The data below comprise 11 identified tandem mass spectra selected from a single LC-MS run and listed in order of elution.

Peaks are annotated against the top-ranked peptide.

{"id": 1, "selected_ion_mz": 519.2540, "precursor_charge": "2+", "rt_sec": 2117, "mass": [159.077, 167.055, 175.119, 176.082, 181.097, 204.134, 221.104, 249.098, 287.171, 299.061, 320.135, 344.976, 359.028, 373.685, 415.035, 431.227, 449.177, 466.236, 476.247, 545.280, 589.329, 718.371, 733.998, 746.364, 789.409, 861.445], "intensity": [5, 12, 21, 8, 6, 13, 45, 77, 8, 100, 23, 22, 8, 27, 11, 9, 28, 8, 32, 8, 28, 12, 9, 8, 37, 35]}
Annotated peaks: 175.119 [y_1], 476.247 [y_4], 589.329 [y_5], 718.371 [y_6], 789.409 [y_7], 249.098 [b_2], 320.135 [b_3], 449.177 [b_4], 221.104 [a_2]
Leading candidate: (pyro)-QHAEITAER (99%)
Cleavages seen: 5 of 8; Protein: UDP-N-acetylglucosamine--N-acetylmuramyl-(pentapeptide) pyrophosphoryl-undecaprenol N-acetylglucosamine transferase (murG, Q9HW01); Taxon: Pseudomonas aeruginosa; Neutral mass: 1036.493 Da; Order not fixed by the main ion series: Q1-H2, T6-E8

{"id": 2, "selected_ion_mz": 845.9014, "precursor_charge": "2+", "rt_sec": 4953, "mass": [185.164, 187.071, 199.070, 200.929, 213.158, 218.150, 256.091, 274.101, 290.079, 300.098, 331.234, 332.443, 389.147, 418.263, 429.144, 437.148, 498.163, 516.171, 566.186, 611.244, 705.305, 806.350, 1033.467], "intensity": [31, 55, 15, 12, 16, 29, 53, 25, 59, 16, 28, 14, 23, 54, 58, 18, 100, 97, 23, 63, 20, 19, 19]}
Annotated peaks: 705.305 [y_6], 806.350 [y_7], 1033.467 [y_9], 213.158 [b_2], 185.164 [a_2]
Leading candidate: IVEANMNLTDQEGEK (90%)
Cleavages seen: 4 of 14; Neutral mass: 1689.788 Da; Order not fixed by the main ion series: I1-V2, E3-M6, N7-L8, D10-K15

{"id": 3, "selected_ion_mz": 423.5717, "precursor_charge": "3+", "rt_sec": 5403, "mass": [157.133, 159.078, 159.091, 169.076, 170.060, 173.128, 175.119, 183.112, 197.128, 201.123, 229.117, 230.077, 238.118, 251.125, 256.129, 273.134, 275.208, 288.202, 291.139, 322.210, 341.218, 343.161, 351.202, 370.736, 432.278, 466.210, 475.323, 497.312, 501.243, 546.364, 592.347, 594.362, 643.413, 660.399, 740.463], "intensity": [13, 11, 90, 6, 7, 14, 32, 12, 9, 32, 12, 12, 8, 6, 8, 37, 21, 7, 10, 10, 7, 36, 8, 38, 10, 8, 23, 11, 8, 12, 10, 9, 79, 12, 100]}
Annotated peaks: 275.208 [y_2], 475.323 [y_4], 546.364 [y_5], 643.413 [y_6], 322.210 [y_6++], 740.463 [y_7], 370.736 [y_7++], 229.117 [b_2], 343.161 [b_3], 201.123 [a_2], 159.078 [internal AS], 230.077 [internal DN], 238.118 [internal PAS-H2O], 256.129 [internal PAS], 594.362 [internal PPASLK], 159.091 [immonium W]
Leading candidate: LDNWPPASLKK (99%)
Cleavages seen: 7 of 10; Protein: DNA-directed RNA polymerase subunit alpha (rpoA, O52760); Taxon: Pseudomonas aeruginosa; Neutral mass: 1267.693 Da; Order not fixed by the main ion series: L1-D2, S8-L9

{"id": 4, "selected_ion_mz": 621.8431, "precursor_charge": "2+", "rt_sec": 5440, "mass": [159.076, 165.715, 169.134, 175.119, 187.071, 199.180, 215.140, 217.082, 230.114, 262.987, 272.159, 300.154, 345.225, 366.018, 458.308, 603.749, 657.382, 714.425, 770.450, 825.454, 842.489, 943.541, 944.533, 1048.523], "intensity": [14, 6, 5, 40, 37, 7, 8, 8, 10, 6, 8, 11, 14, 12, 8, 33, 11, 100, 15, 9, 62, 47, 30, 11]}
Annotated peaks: 175.119 [y_1], 345.225 [y_3], 458.308 [y_4], 714.425 [y_7], 842.489 [y_8], 187.071 [b_2], 300.154 [b_3], 825.454 [y_8-NH3], 159.076 [a_2], 272.159 [a_3], 215.140 [internal LT], 230.114 [internal TQ]
Leading candidate: DALTQGAQIAVR (99%)
Cleavages seen: 7 of 11; Protein: DUF4197 domain-containing protein (PA3675, Q9HXW5); Taxon: Pseudomonas aeruginosa; Neutral mass: 1241.672 Da; Order not fixed by the main ion series: D1-A2, G6-Q8, A10-V11

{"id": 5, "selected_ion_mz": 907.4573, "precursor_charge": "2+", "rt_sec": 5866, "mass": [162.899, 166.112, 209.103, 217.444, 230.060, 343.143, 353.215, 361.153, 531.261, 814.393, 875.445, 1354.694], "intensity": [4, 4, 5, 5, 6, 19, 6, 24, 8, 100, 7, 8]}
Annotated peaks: 814.393 [y_7], 1354.694 [y_12], 361.153 [b_3], 531.261 [b_5], 230.060 [b_2-H2O], 343.143 [b_3-H2O]
Leading candidate: C(cam)SIVAIQEVPPEETNK (90%)
Cleavages seen: 4 of 15; Protein: UTP--glucose-1-phosphate uridylyltransferase (galU, Q9I291); Taxon: Pseudomonas aeruginosa; Neutral mass: 1812.900 Da; Order not fixed by the main ion series: C1-I3, I6-V9, P10-K16

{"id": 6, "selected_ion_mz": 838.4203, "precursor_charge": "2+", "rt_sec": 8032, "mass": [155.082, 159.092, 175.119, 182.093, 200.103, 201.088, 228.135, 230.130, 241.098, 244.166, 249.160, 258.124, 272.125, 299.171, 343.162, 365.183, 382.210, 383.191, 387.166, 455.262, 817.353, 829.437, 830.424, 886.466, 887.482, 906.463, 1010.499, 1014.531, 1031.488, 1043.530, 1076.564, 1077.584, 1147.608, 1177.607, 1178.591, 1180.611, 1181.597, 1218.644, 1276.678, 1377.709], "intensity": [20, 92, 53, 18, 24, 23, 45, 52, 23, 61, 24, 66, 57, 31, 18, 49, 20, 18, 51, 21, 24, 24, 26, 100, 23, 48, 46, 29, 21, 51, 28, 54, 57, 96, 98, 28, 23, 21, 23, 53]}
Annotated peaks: 244.166 [y_2], 906.463 [y_8], 1076.564 [y_10], 1147.608 [y_11], 1218.644 [y_12], 258.124 [b_2], 387.166 [b_3], 230.130 [a_2], 200.103 [internal AAG], 272.125 [internal AEA], 343.162 [internal AEAA], 159.092 [immonium W]
Leading candidate: WAEAAAGIMTTDTLPK (90%)
Cleavages seen: 7 of 15; Protein: Arginine biosynthesis bifunctional protein ArgJ (argJ, Q9HW04); Taxon: Pseudomonas aeruginosa; Neutral mass: 1674.826 Da; Order not fixed by the main ion series: W1-A2, G7-I8, M9-L14, P15-K16

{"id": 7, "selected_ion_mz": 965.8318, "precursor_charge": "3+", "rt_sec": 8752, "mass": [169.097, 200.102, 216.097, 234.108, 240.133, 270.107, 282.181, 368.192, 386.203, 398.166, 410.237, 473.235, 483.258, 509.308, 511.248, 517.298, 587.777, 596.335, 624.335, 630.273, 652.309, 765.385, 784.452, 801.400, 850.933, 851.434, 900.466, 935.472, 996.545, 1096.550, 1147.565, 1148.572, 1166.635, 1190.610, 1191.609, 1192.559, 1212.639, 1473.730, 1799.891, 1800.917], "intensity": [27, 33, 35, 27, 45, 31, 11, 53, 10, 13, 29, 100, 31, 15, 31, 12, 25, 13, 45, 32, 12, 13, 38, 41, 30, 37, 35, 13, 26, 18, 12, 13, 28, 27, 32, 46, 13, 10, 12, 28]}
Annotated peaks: 234.108 [y_2], 473.235 [y_5], 630.273 [b_6], 1192.559 [b_12], 1473.730 [b_15], 801.400 [b_16++], 850.933 [b_17++], 900.466 [b_18++], 216.097 [y_2-H2O], 587.777 [b_12-H2O++], 240.133 [internal PAA], 270.107 [internal PGD], 282.181 [internal PLA], 368.192 [internal PAAQ], 398.166 [internal PGDAG], 410.237 [internal PLAQ], 509.308 [internal PLAQV], 511.248 [internal PGDAGL], 851.434 [b_17++ 13C]
Leading candidate: KAEADDPHAASVPLAQVVPGDAGLLPAAQS (90%)
Cleavages seen: 8 of 29; Protein: Glucans biosynthesis glucosyltransferase H (opgH, Q9HUA6); Taxon: Pseudomonas aeruginosa; Neutral mass: 2894.474 Da; Order not fixed by the main ion series: K1-D6, P7-V12, P13-A15, P19-L25, P26-A28, Q29-S30

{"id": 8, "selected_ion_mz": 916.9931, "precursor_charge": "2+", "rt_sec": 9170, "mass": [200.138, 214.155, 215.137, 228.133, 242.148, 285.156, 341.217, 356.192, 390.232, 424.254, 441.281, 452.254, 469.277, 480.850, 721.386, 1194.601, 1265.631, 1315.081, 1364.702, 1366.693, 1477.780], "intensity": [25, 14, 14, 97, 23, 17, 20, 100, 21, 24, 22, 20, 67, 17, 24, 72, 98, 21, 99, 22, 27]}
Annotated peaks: 390.232 [y_4], 721.386 [y_7], 1194.601 [y_12], 1265.631 [y_13], 1364.702 [y_14], 1477.780 [y_15], 228.133 [b_3], 356.192 [b_4], 469.277 [b_5], 452.254 [b_5-NH3], 200.138 [a_3], 441.281 [a_5], 214.155 [internal QI-CO], 215.137 [internal LT], 242.148 [internal QI], 285.156 [internal GVQ], 341.217 [internal VQI]
Leading candidate: AGVQIVATDLSGSMLTAAK (90%)
Cleavages seen: 7 of 18; Protein: Chemotaxis protein methyltransferase 1 (cheR1, O87131); Taxon: Pseudomonas aeruginosa; Neutral mass: 1831.972 Da; Order not fixed by the main ion series: A1-V3, T8-G12, S13-L15, T16-K19

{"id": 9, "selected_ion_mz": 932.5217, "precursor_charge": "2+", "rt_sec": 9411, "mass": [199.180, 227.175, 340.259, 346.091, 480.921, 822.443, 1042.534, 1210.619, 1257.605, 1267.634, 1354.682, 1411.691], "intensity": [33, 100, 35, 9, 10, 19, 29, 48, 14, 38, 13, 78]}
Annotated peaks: 822.443 [y_8], 1042.534 [y_10], 1210.619 [y_12], 1267.634 [y_13], 1354.682 [y_14], 1411.691 [y_15], 227.175 [b_2], 340.259 [b_3], 199.180 [a_2]
Leading candidate: LIILGSGPAGYTAAVYAAR (90%)
Cleavages seen: 8 of 18; Protein: Thioredoxin reductase (trxB1, Q9I0M2); Taxon: Pseudomonas aeruginosa; Neutral mass: 1863.029 Da; Order not fixed by the main ion series: P8-A9, G10-Y11, T12-R19

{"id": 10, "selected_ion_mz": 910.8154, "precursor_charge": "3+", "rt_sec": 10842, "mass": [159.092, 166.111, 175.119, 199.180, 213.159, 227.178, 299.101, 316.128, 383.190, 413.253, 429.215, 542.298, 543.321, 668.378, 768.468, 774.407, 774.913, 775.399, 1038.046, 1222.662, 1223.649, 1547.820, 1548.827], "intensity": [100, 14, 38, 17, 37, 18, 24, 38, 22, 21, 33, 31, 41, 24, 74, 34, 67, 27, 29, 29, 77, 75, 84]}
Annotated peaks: 175.119 [y_1], 543.321 [y_5], 768.468 [y_7], 1222.662 [y_11], 668.378 [y_12++], 1547.820 [y_14], 774.407 [y_14++], 227.178 [b_2], 413.253 [b_3], 542.298 [b_4], 199.180 [a_2], 316.128 [internal WE], 383.190 [internal PDLG], 429.215 [internal LWE], 159.092 [immonium W], 1548.827 [y_14 13C]
Leading candidate: LLWEIGVDQEPDLGYSFPKPTVAR (90%)
Cleavages seen: 9 of 23; Protein: Type IV pilus biogenesis factor PilY1 (pilY1, Q9HVM8); Taxon: Pseudomonas aeruginosa; Neutral mass: 2729.424 Da; Order not fixed by the main ion series: I5-E10, P11-D12, G14-F17, P18-K19, P20-A23

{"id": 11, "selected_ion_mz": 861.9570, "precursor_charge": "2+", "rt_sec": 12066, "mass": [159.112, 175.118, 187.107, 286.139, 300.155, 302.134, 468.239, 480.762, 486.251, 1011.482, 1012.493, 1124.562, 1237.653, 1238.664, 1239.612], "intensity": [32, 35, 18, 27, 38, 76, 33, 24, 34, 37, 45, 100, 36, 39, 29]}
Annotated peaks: 175.118 [y_1], 1011.482 [y_8], 1124.562 [y_9], 1237.653 [y_10], 187.107 [b_2], 302.134 [b_3], 486.251 [b_5], 468.239 [b_5-H2O], 159.112 [a_2], 286.139 [internal VDA], 300.155 [internal DAL], 1012.493 [y_8 13C], 1238.664 [y_10 13C]
Leading candidate: SVDALLIDDIQFFAR (90%)
Cleavages seen: 6 of 14; Protein: Chromosomal replication initiator protein DnaA (dnaA, Q9I7C5); Taxon: Pseudomonas aeruginosa; Neutral mass: 1721.899 Da; Order not fixed by the main ion series: S1-V2, A4-L5, D8-A14

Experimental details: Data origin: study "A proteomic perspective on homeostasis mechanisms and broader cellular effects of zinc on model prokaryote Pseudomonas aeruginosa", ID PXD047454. The sample comes from Pseudomonas aeruginosa PAO1. Sample conditions: material: cells; medium: M9 minimal medium; time: 16 h (mid-log phase). enzyme=trypsin. Instrument: Q Exactive.